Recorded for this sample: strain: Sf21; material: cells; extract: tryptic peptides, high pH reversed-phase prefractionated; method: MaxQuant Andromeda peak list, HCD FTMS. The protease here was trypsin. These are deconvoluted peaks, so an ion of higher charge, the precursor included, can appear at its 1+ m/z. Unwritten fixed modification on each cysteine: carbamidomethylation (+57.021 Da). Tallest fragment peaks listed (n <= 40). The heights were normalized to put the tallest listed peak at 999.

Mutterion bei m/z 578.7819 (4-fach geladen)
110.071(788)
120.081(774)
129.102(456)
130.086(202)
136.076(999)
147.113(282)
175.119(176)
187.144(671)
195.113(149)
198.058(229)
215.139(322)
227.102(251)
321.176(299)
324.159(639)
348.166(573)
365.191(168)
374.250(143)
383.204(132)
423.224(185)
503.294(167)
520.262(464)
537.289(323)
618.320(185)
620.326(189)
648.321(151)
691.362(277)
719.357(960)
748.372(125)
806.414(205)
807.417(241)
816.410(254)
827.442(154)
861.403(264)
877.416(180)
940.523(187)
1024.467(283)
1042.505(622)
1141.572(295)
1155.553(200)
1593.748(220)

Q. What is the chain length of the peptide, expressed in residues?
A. A total of 19 residues.

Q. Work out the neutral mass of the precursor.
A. First m/z − 1.00728, then × 4: 2311.098 Da.

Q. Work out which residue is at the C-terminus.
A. Lysine [K].

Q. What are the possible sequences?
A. RPEHQAPPEVFYNEDEARK - 99%

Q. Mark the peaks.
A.
- 110.071: imm. H
- 120.081: imm. F
- 129.102: y1-H2O
- 130.086: y1-NH3
- 136.076: imm. Y
- 147.113: y1
- 195.113: int(PP)
- 227.102: int(PE)
- 365.191: b3-H2O
- 374.250: y3
- 383.204: b3
- 423.224: int(PPEV)
- 503.294: y4
- 520.262: b4
- 618.320: y5
- 620.326: a5
- 648.321: b5
- 691.362: a6
- 719.357: b6
- 816.410: b7
- 861.403: y7
- 1024.467: y8
- 1042.505: b9
- 1141.572: b10
- 1593.748: y13

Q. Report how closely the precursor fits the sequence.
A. The m/z calculates to 578.7818, so the error is +0.1 ppm.

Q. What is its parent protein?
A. 18S rRNA (guanine-N(7))-methyltransferase (LOC118275219, A0A2H1W1V4, Spodoptera frugiperda), residues 4 to 22 (not unique: other genes encoding it, 1).

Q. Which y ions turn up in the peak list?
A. y1, y3, y4, y5, y7, y8 and y13.